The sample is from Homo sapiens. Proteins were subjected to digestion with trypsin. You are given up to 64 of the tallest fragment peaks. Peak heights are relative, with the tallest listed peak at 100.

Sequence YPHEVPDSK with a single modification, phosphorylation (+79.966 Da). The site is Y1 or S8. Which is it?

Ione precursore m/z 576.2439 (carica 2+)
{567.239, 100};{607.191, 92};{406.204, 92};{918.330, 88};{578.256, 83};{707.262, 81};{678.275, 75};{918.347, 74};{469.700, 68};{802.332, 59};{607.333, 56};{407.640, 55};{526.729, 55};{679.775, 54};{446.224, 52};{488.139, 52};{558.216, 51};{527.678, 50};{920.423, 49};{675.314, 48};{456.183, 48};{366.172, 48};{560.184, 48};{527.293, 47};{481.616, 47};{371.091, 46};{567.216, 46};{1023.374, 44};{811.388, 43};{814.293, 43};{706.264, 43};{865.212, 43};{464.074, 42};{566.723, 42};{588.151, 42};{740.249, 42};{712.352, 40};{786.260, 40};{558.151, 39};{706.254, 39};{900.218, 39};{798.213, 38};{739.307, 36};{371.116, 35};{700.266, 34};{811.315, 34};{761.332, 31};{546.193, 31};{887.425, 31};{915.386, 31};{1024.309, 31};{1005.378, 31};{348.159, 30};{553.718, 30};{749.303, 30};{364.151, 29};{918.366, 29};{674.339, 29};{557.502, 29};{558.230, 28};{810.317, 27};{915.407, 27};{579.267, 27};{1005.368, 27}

It is on Y1, making the peptide Y(+79.97)PHEVPDSK. The ions y7^2 at 406.204, b4 at 607.191 and b7 at 918.347 fit Y1 and not S8.

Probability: 99%
Peak labels:
y7^2 406.204
y4 446.224
y5-H2O 527.293
precursor-H2O^2 567.239
b4 607.191
y6 674.339
internal PHEVPD 675.314
b5 706.264
y7 811.388
b7 918.347
b8 1005.368